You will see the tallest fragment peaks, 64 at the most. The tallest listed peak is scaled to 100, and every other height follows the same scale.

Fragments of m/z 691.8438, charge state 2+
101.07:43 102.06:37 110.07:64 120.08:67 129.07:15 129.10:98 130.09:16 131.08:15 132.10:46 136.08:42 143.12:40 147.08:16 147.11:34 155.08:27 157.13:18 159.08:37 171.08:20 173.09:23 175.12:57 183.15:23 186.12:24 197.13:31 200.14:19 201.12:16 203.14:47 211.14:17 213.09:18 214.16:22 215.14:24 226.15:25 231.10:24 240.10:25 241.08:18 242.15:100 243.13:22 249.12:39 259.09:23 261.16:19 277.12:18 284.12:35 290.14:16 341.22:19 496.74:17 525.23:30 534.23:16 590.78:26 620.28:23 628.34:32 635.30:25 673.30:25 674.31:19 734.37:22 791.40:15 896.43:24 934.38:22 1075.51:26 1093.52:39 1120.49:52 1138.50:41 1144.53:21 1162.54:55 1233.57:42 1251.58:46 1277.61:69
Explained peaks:
102.06 imm E
110.07 imm H
132.10 y1
183.15 a2
203.14 y2
211.14 b2
496.74 b8^2
590.78 b10^2
635.30 y11^2
1075.51 b9-H2O
1093.52 b9
1162.54 b10-H2O
1233.57 b11-H2O
1251.58 b11
Candidate: LPKEEHEETSAI (near certain)
PTMs: none; Molecular formula: C59H95N15O23; Mass error: +0.4 ppm; Matched intensity: 25%; Protein: SEC24 homolog D, COPII coat complex component (Sec24d, Q6NXL1); Location: 472-483; Measured neutral mass: 1381.673 Da; Residues whose order the peaks leave open: K3-E8

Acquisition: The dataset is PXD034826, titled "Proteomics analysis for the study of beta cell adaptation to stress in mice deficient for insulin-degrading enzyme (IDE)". Taxon: Mus musculus. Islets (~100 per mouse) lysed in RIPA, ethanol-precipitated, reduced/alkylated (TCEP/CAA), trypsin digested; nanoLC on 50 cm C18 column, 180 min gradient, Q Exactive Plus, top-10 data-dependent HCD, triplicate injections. Recorded for this sample: strain: NOD; material: pancreatic islets. The peptides result from digestion with trypsin. The software merged each recognised isotope cluster into one peak at charge 1.